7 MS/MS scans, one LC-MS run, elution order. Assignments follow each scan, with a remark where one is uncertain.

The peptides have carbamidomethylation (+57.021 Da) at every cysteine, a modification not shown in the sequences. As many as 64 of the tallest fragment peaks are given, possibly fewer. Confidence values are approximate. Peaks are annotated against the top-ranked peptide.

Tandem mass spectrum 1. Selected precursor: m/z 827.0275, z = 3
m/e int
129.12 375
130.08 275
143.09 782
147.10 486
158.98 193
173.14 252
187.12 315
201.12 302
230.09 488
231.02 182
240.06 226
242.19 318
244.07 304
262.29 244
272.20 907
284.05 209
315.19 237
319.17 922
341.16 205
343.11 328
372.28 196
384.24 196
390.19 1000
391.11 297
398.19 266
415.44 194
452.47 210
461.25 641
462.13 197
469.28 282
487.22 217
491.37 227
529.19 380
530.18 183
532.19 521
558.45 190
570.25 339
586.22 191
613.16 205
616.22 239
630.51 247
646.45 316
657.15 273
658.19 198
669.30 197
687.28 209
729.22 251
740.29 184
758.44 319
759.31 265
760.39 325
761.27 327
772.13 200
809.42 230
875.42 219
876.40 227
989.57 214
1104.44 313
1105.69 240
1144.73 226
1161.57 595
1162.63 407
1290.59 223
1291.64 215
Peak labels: 390.19 = y4, 319.17 = y3, 272.20 = b3, 143.09 = b2, 461.25 = y5, 1161.57 = y12, 532.19 = y6, 147.10 = y1, 1162.63 = y12 13C, 529.19 = b6, 129.12 = y1-H2O, 343.11 = b4, 760.39 = y8, 758.44 = b9, 646.45 = y7, 1104.44 = y11, 244.07 = a3, 391.11 = y4 13C, 262.29 = y2, 315.19 = a4, 1290.59 = y13, 875.42 = y9, 1291.64 = y13 13C, 989.57 = y10, 687.28 = b8, 462.13 = y5 13C, 669.30 = b8-H2O, 740.29 = b9-H2O
Peptide call: AAEAGETGAATSATEGDNN[Deamidated]NNAAAGDK (40%) or AAEAGETGAATSATEGDNNN[Deamidated]NAAAGDK (40%) or AAEAGETGAATSATEGDNNNN[Deamidated]AAAGDK (10%) or AAEAGETGAATSATEGDN[Deamidated]NNNAAAGDK (5%)
Source protein: ATP-dependent RNA helicase SUB2 (SUB2, A6ZXP4) | Position in protein: 26-52 | Observed mass: 2478.061 Da

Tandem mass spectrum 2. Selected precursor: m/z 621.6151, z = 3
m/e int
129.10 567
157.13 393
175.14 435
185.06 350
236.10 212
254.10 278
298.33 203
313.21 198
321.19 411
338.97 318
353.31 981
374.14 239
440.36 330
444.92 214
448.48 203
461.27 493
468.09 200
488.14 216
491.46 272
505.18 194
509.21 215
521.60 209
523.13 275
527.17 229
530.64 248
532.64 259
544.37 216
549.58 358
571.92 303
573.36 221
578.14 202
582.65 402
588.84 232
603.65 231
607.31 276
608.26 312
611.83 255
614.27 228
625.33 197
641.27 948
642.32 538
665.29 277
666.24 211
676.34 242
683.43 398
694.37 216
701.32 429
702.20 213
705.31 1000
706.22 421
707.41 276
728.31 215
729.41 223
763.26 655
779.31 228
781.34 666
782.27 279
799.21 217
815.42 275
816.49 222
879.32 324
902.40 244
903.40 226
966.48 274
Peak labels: 705.31 = y6, 353.31 = y6(2+), 781.34 = b7-H2O, 129.10 = a1, 461.27 = y4, 175.14 = y1, 701.32 = b13(2+) or b7-H3PO4, 706.22 = y6 13C, 157.13 = y1-H2O, 440.36 = y8(2+), 879.32 = y8, 608.26 = y5, 607.31 = b5-H2O, 966.48 = y9, 374.14 = y3, 588.84 = parent-H3PO4(3+), 614.27 = b6-H3PO4, 799.21 = b7, 694.37 = b6-H2O, 313.21 = b5(2+), 625.33 = b5
Peptide call: RLS[Phospho]TSSSPSSSPM[Oxidation]SAQR picked at isotope +1 (75%) or RLST[Phospho]SSSPSSSPM[Oxidation]SAQR picked at isotope +1 (10%) or RLSTS[Phospho]SSPSSSPM[Oxidation]SAQR picked at isotope +1 (10%)
Source protein: Protein phosphatase type 2A regulatory subunit RTS3 (RTS3, P53289) | Position in protein: 45-61 | Observed mass: 1861.823 Da (M+1 peak)

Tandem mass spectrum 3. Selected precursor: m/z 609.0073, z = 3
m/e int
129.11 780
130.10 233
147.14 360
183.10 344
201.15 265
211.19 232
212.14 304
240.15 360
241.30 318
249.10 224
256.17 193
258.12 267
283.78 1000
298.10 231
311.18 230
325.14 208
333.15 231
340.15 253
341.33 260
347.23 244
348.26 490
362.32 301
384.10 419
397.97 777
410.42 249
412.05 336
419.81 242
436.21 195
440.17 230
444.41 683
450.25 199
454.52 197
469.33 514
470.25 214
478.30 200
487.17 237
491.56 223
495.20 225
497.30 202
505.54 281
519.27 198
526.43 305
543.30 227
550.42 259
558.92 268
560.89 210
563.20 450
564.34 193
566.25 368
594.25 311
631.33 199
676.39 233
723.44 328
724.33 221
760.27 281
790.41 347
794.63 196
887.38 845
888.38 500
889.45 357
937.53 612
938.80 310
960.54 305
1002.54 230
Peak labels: 887.38 = y8, 129.11 = a1 or y1-H2O, 444.41 = y8(2+), 937.53 = b8, 469.33 = b8(2+), 888.38 = y8 13C, 563.20 = y5, 147.14 = y1, 790.41 = y7, 723.44 = b6, 594.25 = b5, 362.32 = b6(2+), 258.12 = y2-H2O, 347.23 = y3, 676.39 = y6, 1002.54 = y9, 631.33 = b11(2+), 256.17 = b2, 564.34 = y5 13C
Peptide call: RVKPIEVDPNLSEAEK picked at isotope +1 (99%)
Modifications: none | Chemical formula: C79H134N22O27 | Explained intensity: 37% | Source protein: General amino-acid permease GAP1 (GAP1, P19145) | Position in protein: 61-76 | Observed mass: 1824.000 Da (M+1 peak)

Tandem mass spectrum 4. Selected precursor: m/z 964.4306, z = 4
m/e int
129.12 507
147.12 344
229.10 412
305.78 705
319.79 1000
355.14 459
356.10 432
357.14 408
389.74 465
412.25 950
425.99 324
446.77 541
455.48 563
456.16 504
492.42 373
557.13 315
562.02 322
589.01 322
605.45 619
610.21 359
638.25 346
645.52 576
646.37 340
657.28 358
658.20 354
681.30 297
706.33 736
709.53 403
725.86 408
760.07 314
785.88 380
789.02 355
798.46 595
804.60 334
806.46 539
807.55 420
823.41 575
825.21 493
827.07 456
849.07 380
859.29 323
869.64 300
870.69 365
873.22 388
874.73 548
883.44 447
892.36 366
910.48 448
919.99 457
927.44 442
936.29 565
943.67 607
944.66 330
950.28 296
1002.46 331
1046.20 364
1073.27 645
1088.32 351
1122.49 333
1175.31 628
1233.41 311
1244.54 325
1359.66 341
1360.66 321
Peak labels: 319.79 = b6(2+), 412.25 = b8(2+), 1073.27 = y30(3+) or y20-H3PO4(2+), 605.45 = b12(2+), 645.52 = y5, 823.41 = b8, 936.29 = b19(2+), 129.12 = a1, 910.48 = b9, 709.53 = b7, 657.28 = b20(3+), 1088.32 = y9, 638.25 = b6, 1359.66 = y12-H3PO4, 1122.49 = b11 or y20(2+), 1244.54 = y11-H3PO4, 562.02 = b11(2+), 1360.66 = y12-H3PO4 13C, 681.30 = a7, 950.28 = y26(3+)
Peptide call: RAEGSHANSPDSSNSN[Deamidated]GTTPISTKDS[Phospho]SSQLDNELNR (50%) or RAEGSHANSPDSSN[Deamidated]SNGTTPISTKDS[Phospho]SSQLDNELNR (35%) or anything else (15%)
Source protein: High-affinity glutamine permease (GNP1, P48813) | Position in protein: 86-121 | Observed mass: 3853.693 Da

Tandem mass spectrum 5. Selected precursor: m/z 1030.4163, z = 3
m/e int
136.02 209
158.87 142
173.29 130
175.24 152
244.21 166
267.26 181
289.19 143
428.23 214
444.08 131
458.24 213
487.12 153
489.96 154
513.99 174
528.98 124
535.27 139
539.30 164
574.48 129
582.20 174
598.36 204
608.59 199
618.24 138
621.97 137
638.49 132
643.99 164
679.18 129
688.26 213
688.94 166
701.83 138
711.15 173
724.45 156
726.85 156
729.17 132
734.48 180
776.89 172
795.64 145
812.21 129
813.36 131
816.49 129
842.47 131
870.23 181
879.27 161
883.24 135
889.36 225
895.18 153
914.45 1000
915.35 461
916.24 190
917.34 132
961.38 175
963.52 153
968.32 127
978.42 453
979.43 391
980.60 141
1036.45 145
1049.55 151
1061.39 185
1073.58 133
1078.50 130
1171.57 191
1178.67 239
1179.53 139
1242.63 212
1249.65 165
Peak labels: 978.42 = y8, 428.23 = y4-H2O, 688.26 = b12-H3PO4(2+), 1242.63 = y10, 136.02 = imm(Y), 734.48 = y6, 961.38 = y8-NH3, 489.96 = y8(2+), 175.24 = y1, 621.97 = y10(2+)
Peptide call: MS[Phospho]DEEHTFETADAGSSATYPM[Oxidation]QCSALR picked at isotope +1 (40%) or MSDEEHT[Phospho]FETADAGSSATYPM[Oxidation]QCSALR picked at isotope +1 (15%) or MSDEEHTFET[Phospho]ADAGSSATYPM[Oxidation]QCSALR picked at isotope +1 (15%) or anything else (30%)
Observed mass: 3088.227 Da (M+1 peak)

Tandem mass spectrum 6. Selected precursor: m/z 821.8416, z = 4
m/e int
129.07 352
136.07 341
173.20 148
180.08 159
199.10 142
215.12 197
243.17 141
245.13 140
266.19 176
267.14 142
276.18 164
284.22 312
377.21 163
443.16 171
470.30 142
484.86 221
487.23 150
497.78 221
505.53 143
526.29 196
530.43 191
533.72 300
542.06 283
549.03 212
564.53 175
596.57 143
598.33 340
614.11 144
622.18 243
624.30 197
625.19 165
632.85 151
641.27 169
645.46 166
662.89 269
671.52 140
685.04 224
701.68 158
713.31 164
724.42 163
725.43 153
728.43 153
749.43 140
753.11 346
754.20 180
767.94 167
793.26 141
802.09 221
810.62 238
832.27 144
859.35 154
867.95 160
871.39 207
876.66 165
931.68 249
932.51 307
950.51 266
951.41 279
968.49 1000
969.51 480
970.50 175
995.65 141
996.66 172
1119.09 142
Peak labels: 968.49 = y10, 969.51 = y10 13C, 129.07 = y1-H2O, 753.11 = y14(2+), 598.33 = b10-H3PO4(2+), 284.22 = y2, 533.72 = b9-H3PO4(2+), 951.41 = b8-H3PO4 or y10-NH3, 662.89 = b11-H3PO4(2+), 950.51 = y10-H2O, 931.68 = y17(2+), 810.62 = y15(2+), 484.86 = y10(2+), 549.03 = y11(2+), 871.39 = y9, 624.30 = b5, 526.29 = b5-H3PO4, 266.19 = y2-H2O, 377.21 = b6(2+) or b3-H2O, 470.30 = y4
Peptide call: ARS[Phospho]NDEDT[Phospho]DEELEDFNFKPGSSGIADHK picked at isotope +1 (98%)
Modifications: phosphorylation on S3 and phosphorylation on T8 | Chemical formula: C130H197N37O59P2 | Explained intensity: 44% | Source protein: Serine/threonine-protein phosphatase PP2A-2 catalytic subunit (PPH22, P23595) | Position in protein: 36-63 | Observed mass: 3283.337 Da (M+1 peak)

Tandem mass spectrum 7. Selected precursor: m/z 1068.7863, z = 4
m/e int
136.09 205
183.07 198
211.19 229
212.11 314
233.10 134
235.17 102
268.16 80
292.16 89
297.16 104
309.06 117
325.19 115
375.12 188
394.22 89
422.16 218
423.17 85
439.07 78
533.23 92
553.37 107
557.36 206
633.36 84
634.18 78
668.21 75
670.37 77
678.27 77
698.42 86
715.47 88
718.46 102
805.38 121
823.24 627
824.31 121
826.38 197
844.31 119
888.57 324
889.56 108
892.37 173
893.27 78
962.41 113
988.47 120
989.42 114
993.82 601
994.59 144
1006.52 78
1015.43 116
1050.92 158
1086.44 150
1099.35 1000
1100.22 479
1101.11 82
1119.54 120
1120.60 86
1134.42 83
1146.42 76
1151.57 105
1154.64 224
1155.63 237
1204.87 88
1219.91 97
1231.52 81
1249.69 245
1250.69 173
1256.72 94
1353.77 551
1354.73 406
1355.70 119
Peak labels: 1099.35 = y20(2+), 823.24 = y15(2+), 993.82 = y18(2+), 1353.77 = y12, 1354.73 = y12 13C, 888.57 = y16(2+), 136.09 = imm(Y), 892.37 = y8, 1050.92 = y19(2+), 1086.44 = b10 or b20(2+), 805.38 = y7, 1119.54 = y10, 988.47 = y9-NH3, 1015.43 = b9, 718.46 = y6, 1219.91 = y22(2+), 1256.72 = y11, 1120.60 = y10 13C, 1231.52 = b11-H2O, 893.27 = y8 13C
Peptide call: KESPTTY[Phospho]GAAYPYGGPLLQPNPIMPGHPHNISSPIYGIR picked at isotope +1 (35%) or KES[Phospho]PTTYGAAYPYGGPLLQPNPIMPGHPHNISSPIYGIR picked at isotope +1 (25%) or KESPTTYGAAY[Phospho]PYGGPLLQPNPIMPGHPHNISSPIYGIR picked at isotope +1 (10%) or KESPT[Phospho]TYGAAYPYGGPLLQPNPIMPGHPHNISSPIYGIR picked at isotope +1 (5%) or anything else (25%)
Observed mass: 4271.116 Da (M+1 peak)

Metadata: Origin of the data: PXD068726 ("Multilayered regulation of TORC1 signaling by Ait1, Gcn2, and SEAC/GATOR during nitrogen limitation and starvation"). The biological material was derived from Saccharomyces cerevisiae. Digestion of the proteins employed trypsin. Measurements were performed with Orbitrap Fusion Lumos as the instrument. Fragment tolerance: 0.5 m/z.